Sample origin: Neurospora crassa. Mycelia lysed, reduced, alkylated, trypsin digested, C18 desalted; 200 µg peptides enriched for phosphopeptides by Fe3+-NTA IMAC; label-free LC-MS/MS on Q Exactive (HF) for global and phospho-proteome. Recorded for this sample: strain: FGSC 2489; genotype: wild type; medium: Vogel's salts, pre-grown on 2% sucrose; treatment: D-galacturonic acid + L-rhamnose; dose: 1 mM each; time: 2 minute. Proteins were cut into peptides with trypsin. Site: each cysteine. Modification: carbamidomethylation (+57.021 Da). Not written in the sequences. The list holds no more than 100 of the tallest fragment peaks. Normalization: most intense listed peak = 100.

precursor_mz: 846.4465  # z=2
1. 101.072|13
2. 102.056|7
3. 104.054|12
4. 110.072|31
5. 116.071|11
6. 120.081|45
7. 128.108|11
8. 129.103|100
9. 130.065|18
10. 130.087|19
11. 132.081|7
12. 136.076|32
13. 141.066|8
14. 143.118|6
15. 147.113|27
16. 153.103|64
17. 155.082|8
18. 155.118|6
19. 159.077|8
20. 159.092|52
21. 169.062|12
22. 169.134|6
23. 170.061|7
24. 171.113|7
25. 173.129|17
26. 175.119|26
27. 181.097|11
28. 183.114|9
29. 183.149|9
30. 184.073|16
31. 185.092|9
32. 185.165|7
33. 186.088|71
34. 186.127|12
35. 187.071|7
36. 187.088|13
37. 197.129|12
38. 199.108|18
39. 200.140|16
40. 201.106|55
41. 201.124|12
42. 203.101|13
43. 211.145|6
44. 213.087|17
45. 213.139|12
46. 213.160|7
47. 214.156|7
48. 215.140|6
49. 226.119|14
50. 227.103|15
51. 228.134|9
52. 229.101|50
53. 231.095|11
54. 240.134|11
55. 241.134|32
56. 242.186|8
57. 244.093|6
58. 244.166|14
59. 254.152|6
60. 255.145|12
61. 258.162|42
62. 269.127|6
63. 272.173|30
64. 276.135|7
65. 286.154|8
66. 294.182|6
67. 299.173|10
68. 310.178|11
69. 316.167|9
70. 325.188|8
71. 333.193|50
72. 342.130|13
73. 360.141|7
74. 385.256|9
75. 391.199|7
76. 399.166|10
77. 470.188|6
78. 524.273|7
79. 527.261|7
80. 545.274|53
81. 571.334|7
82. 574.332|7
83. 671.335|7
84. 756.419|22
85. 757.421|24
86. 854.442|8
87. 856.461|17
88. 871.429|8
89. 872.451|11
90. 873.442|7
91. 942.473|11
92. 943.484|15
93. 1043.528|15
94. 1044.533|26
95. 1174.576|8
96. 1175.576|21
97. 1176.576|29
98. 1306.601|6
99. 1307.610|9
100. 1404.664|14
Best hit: ANIKFDFPTLPDWK
Estimated confidence: high
Alternative assignments: -
PTMs: none
Molecular formula: C82H118N18O21
Bond coverage: 7 of 13
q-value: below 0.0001
Protein match: Fatty acid synthase subunit alpha (cel-1, V5IMT9)
Residues: 955-968
Taxon: Neurospora crassa
Neutral mass: 1690.878 Da
Stretches of unproven order: A1-N2, K4-F5, D6-F7, P8-L10, P11-D12
Fragment annotation:
120.081  F immonium
129.103  y1-H2O
130.087  y1-NH3
147.113  y1
159.092  W immonium
169.062  b2-NH3
186.088  b2
299.173  b3
316.167  y2-NH3
333.193  y2
391.199  KFD internal
399.166  PDW internal
524.273  PTLPD internal
527.261  y4-H2O
545.274  y4
574.332  b5
856.461  y7